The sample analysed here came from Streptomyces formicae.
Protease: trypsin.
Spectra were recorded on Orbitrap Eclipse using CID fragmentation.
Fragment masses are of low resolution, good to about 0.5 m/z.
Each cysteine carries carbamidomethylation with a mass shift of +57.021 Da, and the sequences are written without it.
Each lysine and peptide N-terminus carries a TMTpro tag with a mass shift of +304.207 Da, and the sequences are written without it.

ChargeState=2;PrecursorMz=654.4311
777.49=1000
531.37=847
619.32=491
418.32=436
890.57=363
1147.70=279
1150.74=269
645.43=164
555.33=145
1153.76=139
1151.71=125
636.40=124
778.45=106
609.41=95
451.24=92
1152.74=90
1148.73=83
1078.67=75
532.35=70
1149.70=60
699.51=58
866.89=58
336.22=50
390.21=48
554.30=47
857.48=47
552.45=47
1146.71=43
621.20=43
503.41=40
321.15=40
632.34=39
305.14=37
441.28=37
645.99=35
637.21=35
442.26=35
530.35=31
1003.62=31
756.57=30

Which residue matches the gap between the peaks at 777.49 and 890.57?
A gap of 113.08 fits leucine or isoleucine (L/I), residue mass 113.08.

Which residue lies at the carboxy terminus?
Lysine, written K.

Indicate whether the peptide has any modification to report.
No, there is none to report.

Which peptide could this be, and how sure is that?
LLPAGTK
Reliability: very high, 99%
Lower-ranked matches: none in contention

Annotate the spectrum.
390.21 a1, 418.32 b1, 451.24 y1, 503.41 a2, 531.37 b2, 532.35 b2 iso1, 552.45 y2, 609.41 y3, 645.43 p-H2O++, 699.51 b4, 756.57 b5, 777.49 y5, 778.45 y5 iso1, 857.48 b6, 890.57 y6

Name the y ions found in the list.
y1, y2, y3, y5 and y6.